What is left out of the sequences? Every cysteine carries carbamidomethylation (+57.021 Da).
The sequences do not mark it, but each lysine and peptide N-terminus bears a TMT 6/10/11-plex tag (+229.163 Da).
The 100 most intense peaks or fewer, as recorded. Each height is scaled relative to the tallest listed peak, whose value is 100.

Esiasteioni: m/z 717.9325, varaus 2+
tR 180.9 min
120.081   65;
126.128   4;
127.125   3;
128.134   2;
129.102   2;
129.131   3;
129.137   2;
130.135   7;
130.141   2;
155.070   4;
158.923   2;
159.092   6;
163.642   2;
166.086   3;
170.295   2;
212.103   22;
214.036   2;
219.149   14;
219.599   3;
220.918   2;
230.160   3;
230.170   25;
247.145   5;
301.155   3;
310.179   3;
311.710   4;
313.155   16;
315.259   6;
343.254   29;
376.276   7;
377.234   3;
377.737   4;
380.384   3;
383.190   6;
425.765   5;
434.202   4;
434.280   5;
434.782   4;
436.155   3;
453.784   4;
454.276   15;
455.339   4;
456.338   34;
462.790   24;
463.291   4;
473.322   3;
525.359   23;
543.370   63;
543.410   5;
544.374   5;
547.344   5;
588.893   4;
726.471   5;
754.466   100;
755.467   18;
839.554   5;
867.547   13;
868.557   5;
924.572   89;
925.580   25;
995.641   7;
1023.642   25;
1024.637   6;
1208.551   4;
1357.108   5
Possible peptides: {"LISPNLGVVFF": 0.99}
Modifications: only the fixed ones; Precursor error: +1.3 ppm; Backbone bonds with an ion: 9 of 10; Source protein: Microtubule-associated protein 1S (MAP1S, Q66K74); Residues: 329-339; Organism: Homo sapiens; Measured neutral mass: 1433.850 Da; Termini: one end was not made by the enzyme; Stretches of unproven order: P4-N5
Annotation:
120.081 → imm F
126.128 → tag reporter
127.125 → tag reporter
128.134 → tag reporter
129.131 → tag reporter
129.137 → tag reporter
130.135 → tag reporter
130.141 → tag reporter
166.086 → y1
212.103 → internal-PN
219.149 → internal-VF-CO
230.170 → intact tag
247.145 → internal-VF
313.155 → y2
315.259 → a1
343.254 → b1
456.338 → b2
525.359 → b3-H2O
543.370 → b3
544.374 → b3 iso1
726.471 → a5
754.466 → b5
755.467 → b5 iso1
839.554 → a6
867.547 → b6
868.557 → b6 iso1
924.572 → b7
925.580 → b7 iso1
995.641 → a8
1023.642 → b8
1024.637 → b8 iso1

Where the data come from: In terms of species, the sample is from Homo sapiens. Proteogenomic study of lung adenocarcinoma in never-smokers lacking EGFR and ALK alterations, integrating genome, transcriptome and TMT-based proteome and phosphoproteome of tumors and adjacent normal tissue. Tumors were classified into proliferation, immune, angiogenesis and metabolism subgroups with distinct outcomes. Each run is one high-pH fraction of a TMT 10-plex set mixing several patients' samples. Recorded for this sample: material: lung tissue; clinical group: never-smoker lung adenocarcinoma without EGFR or ALK alteration; extract: tryptic peptides, high-pH reversed-phase fraction, global proteome; fraction: 5. The proteins were cleaved with trypsin. The measurements used Q Exactive as the mass spectrometer and HCD for fragmentation.